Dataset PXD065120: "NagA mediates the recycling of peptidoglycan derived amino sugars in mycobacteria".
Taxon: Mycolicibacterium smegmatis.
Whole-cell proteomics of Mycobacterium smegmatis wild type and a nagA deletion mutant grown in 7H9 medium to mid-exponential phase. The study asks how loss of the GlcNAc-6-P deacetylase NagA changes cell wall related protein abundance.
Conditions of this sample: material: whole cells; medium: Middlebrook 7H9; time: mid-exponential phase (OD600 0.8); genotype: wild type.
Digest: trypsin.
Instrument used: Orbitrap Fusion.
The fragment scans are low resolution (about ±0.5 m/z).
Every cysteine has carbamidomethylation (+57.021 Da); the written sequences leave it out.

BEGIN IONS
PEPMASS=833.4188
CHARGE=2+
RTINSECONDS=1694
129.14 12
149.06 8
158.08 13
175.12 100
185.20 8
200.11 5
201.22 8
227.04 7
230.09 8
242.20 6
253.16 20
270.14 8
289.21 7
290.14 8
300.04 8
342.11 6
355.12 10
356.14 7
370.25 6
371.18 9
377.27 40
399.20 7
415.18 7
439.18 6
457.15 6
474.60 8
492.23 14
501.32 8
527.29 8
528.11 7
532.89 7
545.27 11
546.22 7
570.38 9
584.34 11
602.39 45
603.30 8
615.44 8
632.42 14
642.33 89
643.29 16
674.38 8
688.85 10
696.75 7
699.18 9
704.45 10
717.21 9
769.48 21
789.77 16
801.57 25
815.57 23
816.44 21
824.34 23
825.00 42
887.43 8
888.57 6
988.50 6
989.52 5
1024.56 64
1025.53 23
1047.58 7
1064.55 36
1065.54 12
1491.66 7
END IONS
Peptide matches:
1) LREQDHGLDQALDR	near certain
Modified residues: none
Error: +0.0 ppm
Intensity explained: 58%
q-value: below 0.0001
Source protein: Ferredoxin-dependent glutamate synthase 1 (MSMEG_3225, A0QXA1)
Residues: 1233-1246
Measured neutral mass: 1664.823 Da
Fragment matches:
- 175.12: y1 +R
- 290.14: y2 +D
- 602.39: y5 +QAL
- 887.43: y8 +GLD
- 1024.56: y9 +H
- 570.38: y10^2 +D
- 699.18: y12^2 +EQ
- 270.14: b2 +LR
- 399.20: b3 +E
- 527.29: b4 +Q
- 642.33: b5 +D
- 1064.55: b9
- 532.89: b9^2
- 632.42: b11^2 +QA
- 688.85: b12^2 +L
- 1491.66: b13 +D
- 158.08: y1-NH3
- 584.34: y5-H2O
- 253.16: b2-NH3
- 1047.58: b9-NH3
- 242.20: a2
- 371.18: a3
- 824.34: prec-H2O^2
- 603.30: y5 13C
- 643.29: b5 13C
- 1025.53: y9 13C
- 1065.54: b9 13C